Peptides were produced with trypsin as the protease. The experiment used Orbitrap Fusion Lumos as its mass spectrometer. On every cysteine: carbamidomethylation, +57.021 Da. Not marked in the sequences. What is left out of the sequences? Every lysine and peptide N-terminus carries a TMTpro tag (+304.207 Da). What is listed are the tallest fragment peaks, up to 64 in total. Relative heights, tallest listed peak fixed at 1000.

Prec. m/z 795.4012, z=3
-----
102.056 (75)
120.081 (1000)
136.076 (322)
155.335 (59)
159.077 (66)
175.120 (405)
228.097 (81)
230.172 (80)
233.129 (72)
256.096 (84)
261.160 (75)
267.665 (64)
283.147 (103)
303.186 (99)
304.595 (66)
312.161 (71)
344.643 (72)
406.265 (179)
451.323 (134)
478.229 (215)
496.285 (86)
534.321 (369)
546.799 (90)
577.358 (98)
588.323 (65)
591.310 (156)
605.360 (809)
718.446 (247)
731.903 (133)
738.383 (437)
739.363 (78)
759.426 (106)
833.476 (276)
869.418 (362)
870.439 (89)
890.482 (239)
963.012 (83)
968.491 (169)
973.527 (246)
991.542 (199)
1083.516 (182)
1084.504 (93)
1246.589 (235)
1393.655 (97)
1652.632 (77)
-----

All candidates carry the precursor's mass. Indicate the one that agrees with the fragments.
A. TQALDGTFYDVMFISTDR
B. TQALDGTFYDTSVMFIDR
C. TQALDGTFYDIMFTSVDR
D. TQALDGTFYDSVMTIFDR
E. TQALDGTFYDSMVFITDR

A
The matched b and y ions number 16 for A, 12 for B, 12 for C, 12 for D and 12 for E.

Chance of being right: 99%
Annotation: 120.08 -> F immonium, 136.08 -> Y immonium, 159.08 -> int GT, 175.12 -> y1, 261.16 -> int FI, 406.27 -> b1, 478.23 -> y4, 534.32 -> b2, 577.36 -> a3, 591.31 -> y5, 605.36 -> b3, 718.45 -> b4, 738.38 -> y6, 833.48 -> b5, 869.42 -> y7, 890.48 -> b6, 968.49 -> y8, 973.53 -> b7-H2O, 991.54 -> b7, 1083.52 -> y9, 1246.59 -> y10, 1393.66 -> y11